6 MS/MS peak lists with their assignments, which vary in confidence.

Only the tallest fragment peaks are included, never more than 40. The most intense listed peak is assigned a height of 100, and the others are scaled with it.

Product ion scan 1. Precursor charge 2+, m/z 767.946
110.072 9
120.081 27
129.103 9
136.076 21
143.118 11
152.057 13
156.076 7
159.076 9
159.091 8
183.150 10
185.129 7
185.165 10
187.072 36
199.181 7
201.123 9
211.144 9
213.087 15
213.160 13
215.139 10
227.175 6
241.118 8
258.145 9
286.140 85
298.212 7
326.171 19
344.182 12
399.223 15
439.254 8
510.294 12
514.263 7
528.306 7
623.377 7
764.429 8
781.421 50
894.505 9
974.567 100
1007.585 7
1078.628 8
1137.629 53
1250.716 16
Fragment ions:
156.076 y1 +H
514.263 y5
781.421 y8 +PGL
894.505 y9 +L
1007.585 y10 +L
1078.628 y11 +A
344.182 b3 +ETL
528.306 b5 +LA
213.087 b2-H2O
326.171 b3-H2O
439.254 b4-H2O
510.294 b5-H2O
623.377 b6-H2O
258.145 int. GLS
298.212 int. LLA
110.072 imm. H
Best match: ETLLALLPGLSISAH (0.99)
Chemical formula: C70H119N17O21; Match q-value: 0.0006; Termini: one end was not made by the enzyme

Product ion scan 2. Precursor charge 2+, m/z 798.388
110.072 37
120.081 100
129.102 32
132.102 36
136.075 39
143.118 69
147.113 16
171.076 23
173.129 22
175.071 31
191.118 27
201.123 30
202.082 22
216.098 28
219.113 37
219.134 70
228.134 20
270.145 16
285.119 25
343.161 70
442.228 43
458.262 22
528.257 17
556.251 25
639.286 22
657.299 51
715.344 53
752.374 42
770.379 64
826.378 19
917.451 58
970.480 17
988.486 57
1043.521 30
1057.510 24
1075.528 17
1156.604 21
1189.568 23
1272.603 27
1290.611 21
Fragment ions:
132.102 y1 +L
219.134 y2 +S
219.113 b2 +FA
556.251 b5 +AEH
657.299 b6 +T
770.379 b7 +I
917.451 b8 +F
988.486 b9 +A
1075.528 b10 +S
1189.568 b11 +N
1290.611 b12 +T
201.123 y2-H2O
639.286 b6-H2O
752.374 b7-H2O
970.480 b9-H2O
1057.510 b10-H2O
1272.603 b12-H2O
191.118 a2
528.257 a5
175.071 int. SS
202.082 int. SN
216.098 int. NT
110.072 imm. H
120.081 imm. F
Best match: FAAEHTIFASNTSSL (0.99)
Chemical formula: C71H106N18O24; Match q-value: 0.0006; Termini: one end was not made by the enzyme

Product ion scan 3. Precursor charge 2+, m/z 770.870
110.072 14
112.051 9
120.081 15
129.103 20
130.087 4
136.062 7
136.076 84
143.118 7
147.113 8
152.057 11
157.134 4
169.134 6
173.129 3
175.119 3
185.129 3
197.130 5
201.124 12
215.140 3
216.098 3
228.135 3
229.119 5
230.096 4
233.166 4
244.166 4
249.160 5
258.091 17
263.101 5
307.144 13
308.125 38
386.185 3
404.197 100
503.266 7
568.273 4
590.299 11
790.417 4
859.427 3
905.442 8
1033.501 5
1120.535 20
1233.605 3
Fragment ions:
147.113 y1 +K
307.144 y2 +C[Carbamidomethyl]
404.197 y3 +P
503.266 y4 +V
590.299 y5 +S
790.417 y7 +TV
905.442 y8 +D
1033.501 y9 +Q
1120.535 y10 +S
308.125 b3 +SGY
129.103 y1-H2O
130.087 y1-NH3
386.185 y3-H2O
169.134 int. VP-CO
173.129 int. LS-CO
197.130 int. VP
201.124 int. LS
216.098 int. SQ
230.096 int. PC[Carbamidomethyl]-CO
258.091 int. PC[Carbamidomethyl]
136.076 imm. Y
Best match: SGYLSQDTVSVPC[Carbamidomethyl]K (0.99)
Chemical formula: C65H105N17O24S; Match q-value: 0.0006; Termini: one end was not made by the enzyme

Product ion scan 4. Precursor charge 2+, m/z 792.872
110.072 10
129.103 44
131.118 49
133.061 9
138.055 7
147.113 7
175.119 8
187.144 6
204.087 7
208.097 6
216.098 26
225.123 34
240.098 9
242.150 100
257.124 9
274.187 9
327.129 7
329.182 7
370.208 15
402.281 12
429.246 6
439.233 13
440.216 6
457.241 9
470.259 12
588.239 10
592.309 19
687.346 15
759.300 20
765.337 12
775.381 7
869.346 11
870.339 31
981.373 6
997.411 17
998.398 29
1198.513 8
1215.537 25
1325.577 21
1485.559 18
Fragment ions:
133.061 y1 +N
588.239 y6
759.300 y8 +GN
1215.537 y12
242.150 b2 +LQ
370.208 b3 +Q
457.241 b4 +S
869.346 y9-H2O
870.339 y9-NH3
997.411 y10-H2O
998.398 y10-NH3
1198.513 y12-NH3
1325.577 y13-H2O
225.123 b2-NH3
439.233 b4-H2O
440.216 b4-NH3
429.246 a4
216.098 int. QS
257.124 int. QQ
329.182 int. QSL
110.072 imm. H
Best match: LQQSLQQGNHSSGSN (0.90)
Chemical formula: C62H101N23O26; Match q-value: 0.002; Termini: one end was not made by the enzyme

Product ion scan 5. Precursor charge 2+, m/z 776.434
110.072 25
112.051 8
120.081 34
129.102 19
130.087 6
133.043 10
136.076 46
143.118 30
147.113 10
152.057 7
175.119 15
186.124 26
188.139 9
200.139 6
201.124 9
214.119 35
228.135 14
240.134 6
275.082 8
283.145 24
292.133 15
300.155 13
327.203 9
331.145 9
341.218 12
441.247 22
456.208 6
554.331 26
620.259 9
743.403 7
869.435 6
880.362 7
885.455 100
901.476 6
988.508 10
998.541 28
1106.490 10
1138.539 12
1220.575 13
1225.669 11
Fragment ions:
175.119 y1 +R
885.455 y10
998.541 y11 +I
1225.669 y13 +NI
214.119 b2 +[Carbamidomethyl]-GV
327.203 b3 +I
441.247 b4 +N
554.331 b5 +I
186.124 a2
200.139 int. IN-CO
228.135 int. IN
341.218 int. INI
Best match: [Carbamidomethyl]-GVINIIPGSGGVAGQR (0.40)

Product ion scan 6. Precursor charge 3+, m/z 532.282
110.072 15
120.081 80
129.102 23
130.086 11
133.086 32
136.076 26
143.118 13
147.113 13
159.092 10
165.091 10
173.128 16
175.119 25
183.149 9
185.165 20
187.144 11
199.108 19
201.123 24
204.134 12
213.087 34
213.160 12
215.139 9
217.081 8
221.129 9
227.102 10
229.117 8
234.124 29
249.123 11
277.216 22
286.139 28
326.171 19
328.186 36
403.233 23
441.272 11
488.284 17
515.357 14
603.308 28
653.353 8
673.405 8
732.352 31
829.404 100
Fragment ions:
175.119 y1 +R
488.284 y4 +ELA
603.308 y5 +D
732.352 y6 +E
829.404 y7 +P
213.160 b2 +VL
328.186 b3 +D
441.272 b4 +L
653.353 b6 +PD
185.165 a2
326.171 int. DLP
Best match: VLDLPDLPEDELAR (0.99)
Chemical formula: C70H115N17O25; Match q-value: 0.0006; Termini: one end was not made by the enzyme

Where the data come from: Taxon: Mus musculus. For digestion, trypsin was used. MS instrument: timsTOF. The peak lists were processed by MaxQuant, which moves fragments of known charge to their 1+ m/z.